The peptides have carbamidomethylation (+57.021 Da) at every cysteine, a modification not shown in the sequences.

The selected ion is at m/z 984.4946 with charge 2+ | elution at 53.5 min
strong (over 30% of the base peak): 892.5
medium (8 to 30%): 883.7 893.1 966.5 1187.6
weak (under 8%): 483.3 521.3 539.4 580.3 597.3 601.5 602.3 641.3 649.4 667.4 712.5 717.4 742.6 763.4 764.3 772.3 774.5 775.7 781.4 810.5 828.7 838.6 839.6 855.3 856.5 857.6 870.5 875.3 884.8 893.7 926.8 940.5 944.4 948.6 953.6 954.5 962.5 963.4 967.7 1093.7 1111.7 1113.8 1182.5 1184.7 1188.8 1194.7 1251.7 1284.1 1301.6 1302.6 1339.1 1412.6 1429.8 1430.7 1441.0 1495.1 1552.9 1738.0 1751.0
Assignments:
602.3 → y5
774.5 → y7 +GD
875.3 → y8 +T
962.5 → y9 +S
1187.6 → y11 +PQ
1301.6 → y12 +N
1429.8 → y13 +Q
892.5 → y17^2
781.4 → b8
883.7 → y17-H2O^2
775.7 → y7 13C
963.4 → y9 13C
1302.6 → y12 13C
1430.7 → y13 13C
Best match: AIPGTVQNPQSTGDQELGR
Confidence: confident, 99%
Runners-up: nothing close
PTMs: none
Theoretical neutral mass: 1966.9708 Da
Precursor mass error: +1.9 ppm
Protein match: TonB-dependent receptor (MXAN_6579, Q1CY23)
Species: Myxococcus xanthus
Neutral mass: 1966.975 Da
Residues whose order the peaks leave open: A1-I2, P3-V6, P9-Q10, G13-D14, Q15-R19

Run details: Organism of origin: Myxococcus xanthus DK 1622. Proteomics of Myxococcus xanthus colony boundaries formed between wild-type DK1622 and the incompatible immunity mutant ΔMXAN_0049 on agar plates. Cells from the boundary zone are compared with cells from non-boundary interaction zones (DK1622 against DK1622 and ΔMXAN_0049 against ΔMXAN_0049), with three biological replicates each. Experimental condition: strain: DK1622; material: colony cells from interaction zone; medium: CTT agar (1.5%); pairing: wild type with wild type (non-boundary); genotype: wild type. Protease: trypsin. Instrument: LTQ Orbitrap Velos, CID. MS2 resolution: low (0.5 m/z tolerance).